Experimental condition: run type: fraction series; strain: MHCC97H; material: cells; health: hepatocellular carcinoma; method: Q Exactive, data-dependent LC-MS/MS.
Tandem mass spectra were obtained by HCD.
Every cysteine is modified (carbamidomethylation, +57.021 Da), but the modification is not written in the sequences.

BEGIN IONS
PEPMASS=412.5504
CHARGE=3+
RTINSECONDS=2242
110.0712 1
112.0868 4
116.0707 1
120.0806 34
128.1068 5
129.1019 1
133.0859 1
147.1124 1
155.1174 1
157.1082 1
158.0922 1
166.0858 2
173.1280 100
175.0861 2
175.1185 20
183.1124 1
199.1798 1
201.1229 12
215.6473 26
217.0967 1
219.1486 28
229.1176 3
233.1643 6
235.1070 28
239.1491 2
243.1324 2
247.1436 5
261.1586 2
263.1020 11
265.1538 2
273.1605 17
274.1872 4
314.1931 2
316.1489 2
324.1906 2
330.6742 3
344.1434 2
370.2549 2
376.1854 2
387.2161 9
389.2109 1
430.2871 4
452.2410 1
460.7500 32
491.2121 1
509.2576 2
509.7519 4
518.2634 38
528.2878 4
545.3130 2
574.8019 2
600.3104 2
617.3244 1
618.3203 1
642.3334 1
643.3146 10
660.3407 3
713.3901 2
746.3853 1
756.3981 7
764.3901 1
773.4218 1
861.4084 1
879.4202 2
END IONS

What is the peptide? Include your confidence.
SLDFLDDVRR, probability 0.99

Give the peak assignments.
immonium R-NH3: 112.0868
immonium F: 120.0806
y1-H2O: 157.1082
y1-NH3: 158.0922
a2: 173.1280
y1: 175.1185
b2-H2O: 183.1124
b2: 201.1229
y3^2+: 215.6473
LD internal: 229.1176
FL-CO internal: 233.1643
DF-CO internal: 235.1070
FL internal: 261.1586
DF internal: 263.1020
y4^2+: 273.1605
y2-NH3: 314.1931
b3: 316.1489
y5^2+: 330.6742
LDD internal: 344.1434
LDF internal: 376.1854
y6^2+: 387.2161
y3: 430.2871
y7-NH3^2+: 452.2410
y7^2+: 460.7500
DFLD internal: 491.2121
y8-H2O^2+: 509.2576
y8-NH3^2+: 509.7519
y8^2+: 518.2634
y4-NH3: 528.2878
y4: 545.3130
y9^2+: 574.8019
precursor^2+: 618.3203
y5-H2O: 642.3334
y5-NH3: 643.3146
y5: 660.3407
y6-NH3: 756.3981
y6: 773.4218